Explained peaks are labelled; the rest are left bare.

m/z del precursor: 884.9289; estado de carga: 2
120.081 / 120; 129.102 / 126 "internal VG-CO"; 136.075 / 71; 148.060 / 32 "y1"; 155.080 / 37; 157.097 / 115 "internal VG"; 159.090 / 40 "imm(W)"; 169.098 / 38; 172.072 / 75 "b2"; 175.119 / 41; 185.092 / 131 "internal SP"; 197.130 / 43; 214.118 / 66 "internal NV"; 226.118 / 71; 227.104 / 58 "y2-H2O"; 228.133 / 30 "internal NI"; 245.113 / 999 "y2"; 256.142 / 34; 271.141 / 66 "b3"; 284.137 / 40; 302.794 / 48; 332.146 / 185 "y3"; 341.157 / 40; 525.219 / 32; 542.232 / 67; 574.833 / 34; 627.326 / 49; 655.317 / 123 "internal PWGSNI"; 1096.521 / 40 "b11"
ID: GNVGNPWGSNIIEVSPE (good, 90%)
Chemical formula: C77H117N21O27
Monoisotopic mass: 1767.8428 Da
Error: +0.3 ppm
Share of listed intensity explained: 73%
Cleavages seen: 6 of 16
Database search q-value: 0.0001
Protein: Allergen Asp F4 (NFIA_080630, A1DFG2)
Neutral mass: 1767.843 Da

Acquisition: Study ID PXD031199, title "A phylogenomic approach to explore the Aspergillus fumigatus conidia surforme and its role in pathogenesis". Proteins were subjected to digestion with trypsin. Run on Q Exactive HF.